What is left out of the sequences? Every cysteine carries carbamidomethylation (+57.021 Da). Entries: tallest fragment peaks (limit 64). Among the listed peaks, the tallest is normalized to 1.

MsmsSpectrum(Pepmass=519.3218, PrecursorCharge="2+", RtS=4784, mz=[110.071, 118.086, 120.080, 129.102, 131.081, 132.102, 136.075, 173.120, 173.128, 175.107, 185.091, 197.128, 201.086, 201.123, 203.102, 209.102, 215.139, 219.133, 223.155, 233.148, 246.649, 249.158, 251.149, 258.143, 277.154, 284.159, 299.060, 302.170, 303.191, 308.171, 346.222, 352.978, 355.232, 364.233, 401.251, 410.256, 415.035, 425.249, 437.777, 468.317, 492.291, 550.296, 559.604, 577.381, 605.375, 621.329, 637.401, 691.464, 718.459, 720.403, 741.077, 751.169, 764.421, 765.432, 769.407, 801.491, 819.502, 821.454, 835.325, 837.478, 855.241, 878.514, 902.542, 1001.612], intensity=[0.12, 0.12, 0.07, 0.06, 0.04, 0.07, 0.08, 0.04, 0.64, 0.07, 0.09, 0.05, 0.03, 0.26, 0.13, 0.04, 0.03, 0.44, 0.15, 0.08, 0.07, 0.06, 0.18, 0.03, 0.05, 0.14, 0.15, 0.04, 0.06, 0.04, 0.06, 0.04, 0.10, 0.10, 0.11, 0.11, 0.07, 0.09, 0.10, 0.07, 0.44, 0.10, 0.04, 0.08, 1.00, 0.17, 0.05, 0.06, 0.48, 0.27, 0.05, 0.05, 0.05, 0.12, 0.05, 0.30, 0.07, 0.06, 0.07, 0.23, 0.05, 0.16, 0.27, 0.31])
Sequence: HILQLLTTV
P(correct): 0.99
Mods: none | Calculated mass: 1036.6281 Da | Matched intensity: 57% | Bonds covered: 7 of 8 | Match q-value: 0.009 | Protein match: Protein SAAL1 (SAAL1, Q96ER3) | Measured neutral mass: 1036.629 Da | Residues whose order the peaks leave open: H1-I2
Annotated peaks:
118.086	y1
219.133	y2
251.149	b2
364.233	b3
492.291	b4
246.649	b4^2
605.375	b5
303.191	b5^2
718.459	b6
819.502	b7
410.256	b7^2
201.123	y2-H2O
302.170	y3-H2O
346.222	b3-H2O
801.491	b7-H2O
401.251	b7-H2O^2
902.542	b8-H2O
223.155	a2
577.381	a5
175.107	internal TT-CO
185.091	internal TT-H2O
197.128	internal LT-H2O
203.102	internal TT
215.139	internal LT
355.232	internal ILQ
468.317	internal ILQL
110.071	immonium H

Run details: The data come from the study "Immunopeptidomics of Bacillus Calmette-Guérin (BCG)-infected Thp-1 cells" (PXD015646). The sample: organism: Homo sapiens infected with Mycobacterium bovis BCG; strain: THP-1; material: macrophage-like cells (PMA-differentiated); treatment: infection with BCG-GFP; extract: HLA class I-bound peptides (W6/32 immunoprecipitation); fraction: pooled odd HPLC fractions. Prep note: protease digestion skipped. The data come from Orbitrap Fusion Lumos.